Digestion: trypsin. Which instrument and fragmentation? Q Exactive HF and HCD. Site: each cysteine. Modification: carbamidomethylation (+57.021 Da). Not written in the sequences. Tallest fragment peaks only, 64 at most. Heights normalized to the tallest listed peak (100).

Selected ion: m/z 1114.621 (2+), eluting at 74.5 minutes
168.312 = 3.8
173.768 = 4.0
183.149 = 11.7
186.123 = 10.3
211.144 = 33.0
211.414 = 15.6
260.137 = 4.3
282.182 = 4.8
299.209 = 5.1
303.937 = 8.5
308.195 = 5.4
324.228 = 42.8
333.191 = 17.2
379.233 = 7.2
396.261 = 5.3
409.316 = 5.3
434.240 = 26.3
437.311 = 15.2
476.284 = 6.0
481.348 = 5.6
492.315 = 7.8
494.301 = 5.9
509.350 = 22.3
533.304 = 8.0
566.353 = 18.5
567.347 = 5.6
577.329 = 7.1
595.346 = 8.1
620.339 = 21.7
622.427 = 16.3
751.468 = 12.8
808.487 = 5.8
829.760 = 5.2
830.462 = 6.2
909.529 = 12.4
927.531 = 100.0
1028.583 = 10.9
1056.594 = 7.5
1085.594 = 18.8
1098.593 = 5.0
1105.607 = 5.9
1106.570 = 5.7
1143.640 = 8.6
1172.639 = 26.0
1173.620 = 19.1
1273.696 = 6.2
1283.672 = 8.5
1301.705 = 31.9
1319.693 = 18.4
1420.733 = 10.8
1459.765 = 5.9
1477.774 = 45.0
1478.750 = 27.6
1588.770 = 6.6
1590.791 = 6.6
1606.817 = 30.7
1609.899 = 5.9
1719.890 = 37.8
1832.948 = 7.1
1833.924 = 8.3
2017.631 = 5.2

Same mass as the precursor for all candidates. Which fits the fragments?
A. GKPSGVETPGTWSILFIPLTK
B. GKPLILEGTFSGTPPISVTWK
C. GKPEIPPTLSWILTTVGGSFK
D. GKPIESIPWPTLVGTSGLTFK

Candidate B. Matched b and y fragment ions: 1 for A, 25 for B, 1 for C and 4 for D.

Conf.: high, 99%
Ions assigned: y2+ +WK at 333.191; y3+ +T at 434.240; y4+ +V at 533.304; y5+ +S at 620.339; y7+ +PI at 830.462; y8+ +P at 927.531; y9+ +T at 1028.583; y10+ +G at 1085.594; y11+ +S at 1172.639; y12+ +F at 1319.693; y13+ +T at 1420.733; y14+ +G at 1477.774; y15+ +E at 1606.817; y16+ +L at 1719.890; y17+ +I at 1832.948; b2+ +GK at 186.123; b4+ +PL at 396.261; b5+ +I at 509.350; b6+ +L at 622.427; b7+ +E at 751.468; b8+ +G at 808.487; b9+ +T at 909.529; b10+ +F at 1056.594; b11+ +S at 1143.640; b13+ +GT at 1301.705; y14-H2O+ at 1459.765; y15-H2O+ at 1588.770; b4-NH3+ at 379.233; b5-NH3+ at 492.315; a5+ at 481.348; p-H2O++ at 1105.607; internal PL-CO at 183.149; internal PL at 211.144; internal PPI at 308.195; internal PLI at 324.228; internal PLIL at 437.311; internal PLILE at 566.353; internal PPISVT at 595.346